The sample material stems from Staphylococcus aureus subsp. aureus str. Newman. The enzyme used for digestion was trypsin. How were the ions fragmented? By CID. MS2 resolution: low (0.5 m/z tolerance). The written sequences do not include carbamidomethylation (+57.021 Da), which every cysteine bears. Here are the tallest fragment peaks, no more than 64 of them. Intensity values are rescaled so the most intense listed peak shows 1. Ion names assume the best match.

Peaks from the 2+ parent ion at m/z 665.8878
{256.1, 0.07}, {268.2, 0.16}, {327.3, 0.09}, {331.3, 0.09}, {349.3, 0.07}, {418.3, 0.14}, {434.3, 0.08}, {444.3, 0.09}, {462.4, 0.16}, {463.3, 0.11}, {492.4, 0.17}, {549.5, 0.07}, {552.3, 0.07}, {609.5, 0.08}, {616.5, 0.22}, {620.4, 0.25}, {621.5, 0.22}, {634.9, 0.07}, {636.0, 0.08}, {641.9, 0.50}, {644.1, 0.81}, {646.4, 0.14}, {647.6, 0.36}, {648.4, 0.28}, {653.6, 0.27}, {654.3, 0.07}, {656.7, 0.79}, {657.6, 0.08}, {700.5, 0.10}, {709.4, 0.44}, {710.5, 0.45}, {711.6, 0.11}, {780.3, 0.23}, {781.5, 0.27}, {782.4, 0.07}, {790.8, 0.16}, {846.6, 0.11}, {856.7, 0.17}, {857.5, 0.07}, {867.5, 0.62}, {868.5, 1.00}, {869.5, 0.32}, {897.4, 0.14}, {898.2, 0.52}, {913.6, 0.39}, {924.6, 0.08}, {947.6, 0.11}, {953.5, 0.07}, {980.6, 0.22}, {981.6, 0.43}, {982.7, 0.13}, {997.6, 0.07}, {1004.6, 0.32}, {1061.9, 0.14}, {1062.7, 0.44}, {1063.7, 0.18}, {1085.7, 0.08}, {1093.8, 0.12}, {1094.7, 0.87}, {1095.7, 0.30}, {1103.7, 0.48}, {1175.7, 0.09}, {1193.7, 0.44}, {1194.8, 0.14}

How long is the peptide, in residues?
13 amino acid residues.

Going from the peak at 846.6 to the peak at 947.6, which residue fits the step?
The residue mass of threonine (T) is 101.0, which matches the gap of 101.0.

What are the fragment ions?
mz,ion
656.7,parent-H2O++
1103.7,y11
913.6,b9
1004.6,y10
781.5,b8-NH3
616.5,y12++
418.3,y4
646.4,y6
846.6,y8
947.6,y9
327.3,b3
1085.7,y11-H2O
552.3,y11++
256.1,y2-H2O
953.5,b10-NH3
782.4,b8-NH3 M+1

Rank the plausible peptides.
VKVGTTVLDGSVR
Confidence: confident

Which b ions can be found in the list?
b3 and b9.

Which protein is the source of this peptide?
ATP synthase subunit delta (atpH, A6QIV0), residues 153 to 165.